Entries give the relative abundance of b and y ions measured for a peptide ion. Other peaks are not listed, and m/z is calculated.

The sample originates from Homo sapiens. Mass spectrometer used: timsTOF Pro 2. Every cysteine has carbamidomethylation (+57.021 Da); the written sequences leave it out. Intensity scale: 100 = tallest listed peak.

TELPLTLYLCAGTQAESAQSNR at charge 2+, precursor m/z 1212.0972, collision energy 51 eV
376.194	100	y3
504.252	52	y4
575.290	46	y5
655.366	36	b6
662.322	46	y6
768.450	27	b7
791.364	20	y7
862.401	30	y8
931.513	19	b8
990.460	34	y9
1044.598	50	b9
1091.508	13	y10
1148.529	27	y11
1204.628	21	b10
1219.566	25	y12
1379.597	30	y13
1492.681	50	y14
1655.744	5	y15

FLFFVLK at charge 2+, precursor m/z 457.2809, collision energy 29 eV
260.197	60	y2
261.160	24	b2
359.265	29	y3
408.228	43	b3
506.334	49	y4
555.297	23	b4
653.402	100	y5
766.486	38	y6
767.449	3	b6

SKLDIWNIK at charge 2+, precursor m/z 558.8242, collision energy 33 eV
216.134	66	b2
329.218	39	b3
374.240	70	y3
444.245	29	b4
557.329	24	b5
560.319	75	y4
673.403	100	y5
788.430	58	y6
857.452	40	b7
901.514	99	y7
970.536	25	b8

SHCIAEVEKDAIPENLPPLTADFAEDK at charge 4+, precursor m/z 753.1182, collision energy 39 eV
262.140	37	y2
385.129	33	b3
391.182	22	y3
398.180	10	y7^2+
399.184	15	b7^2+
462.219	18	y4
498.213	17	b4
505.245	11	y9^2+
553.772	24	y10^2+
569.250	25	b5
585.266	13	b10^2+
602.298	100	y11^2+
609.288	21	y5
620.785	51	b11^2+
677.327	19	b12^2+
698.293	14	b6
724.315	15	y6
790.375	49	b14^2+
795.352	7	y7
797.361	14	b7
847.396	18	b15^2+
896.400	13	y8
903.938	24	b16^2+
926.404	14	b8
1009.484	9	y9
1054.499	13	b9
1106.536	31	y10
1169.526	5	b10
1203.589	25	y11
1240.563	9	b11
1353.647	18	b12

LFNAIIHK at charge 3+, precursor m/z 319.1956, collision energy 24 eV
284.172	100	y2
397.256	54	y3
510.340	68	y4
581.377	68	y5
695.420	57	y6

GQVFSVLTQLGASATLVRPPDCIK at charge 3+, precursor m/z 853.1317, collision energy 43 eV
420.228	5	y3
519.256	11	b5
618.325	34	b6
635.353	48	y11^2+
678.869	54	y12^2+
729.360	6	y6
731.409	56	b7
742.898	100	y14^2+
799.440	56	y15^2+
832.456	29	b8
863.469	57	y16^2+
885.461	12	y7
913.993	5	y17^2+
915.018	50	b18^2+
960.515	25	b9
970.535	87	y18^2+
984.530	14	y8
1012.070	41	b20^2+
1063.586	50	y20^2+
1130.620	35	b11
1137.120	61	y21^2+
1356.730	47	y12

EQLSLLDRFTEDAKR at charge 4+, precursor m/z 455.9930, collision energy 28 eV
303.214	6	y2
478.264	100	b8^2+
489.278	13	y4
511.773	79	y8^2+
569.286	80	y9^2+
602.322	71	b10^2+
618.321	72	y5
625.828	98	y10^2+
682.370	94	y11^2+
719.368	54	y6
725.886	75	y12^2+
782.428	36	y13^2+
866.437	51	y7

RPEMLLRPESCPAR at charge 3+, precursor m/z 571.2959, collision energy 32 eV
383.204	37	b3
514.244	47	b4
561.808	100	b9^2+
590.271	53	y5
599.822	40	y10^2+
627.328	70	b5
665.342	11	y11^2+
685.339	45	b11^2+
740.412	43	b6
778.390	66	y13^2+
816.367	34	y7
1085.552	5	y9

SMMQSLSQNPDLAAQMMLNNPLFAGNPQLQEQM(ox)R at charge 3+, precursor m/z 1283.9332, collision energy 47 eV
450.213	85	y3
579.255	85	y4
707.314	47	y5
717.843	100	y12^2+
820.398	87	y6
822.912	74	y14^2+
879.933	67	y15^2+
948.457	25	y7
1007.428	56	b9
1045.510	68	y8
1159.552	31	y9
1188.567	46	y20^2+
1216.574	87	y10
1224.085	52	y21^2+
1287.611	96	y11
1586.752	67	y28^2+

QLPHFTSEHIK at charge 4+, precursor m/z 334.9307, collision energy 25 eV
260.197	97	y2
397.256	64	y3
499.756	82	y8^2+
548.283	56	y9^2+
613.330	100	y5
714.378	51	y6
861.446	76	y7

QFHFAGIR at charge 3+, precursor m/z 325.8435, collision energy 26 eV
276.134	64	b2
288.203	84	y2
345.224	100	y3
416.262	76	y4
563.330	52	y5
700.389	91	y6

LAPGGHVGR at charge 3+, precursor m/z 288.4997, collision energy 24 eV
291.659	68	y6^2+
331.209	51	y3
340.185	55	y7^2+
468.268	45	y4
525.289	41	y5
582.311	100	y6
679.363	25	y7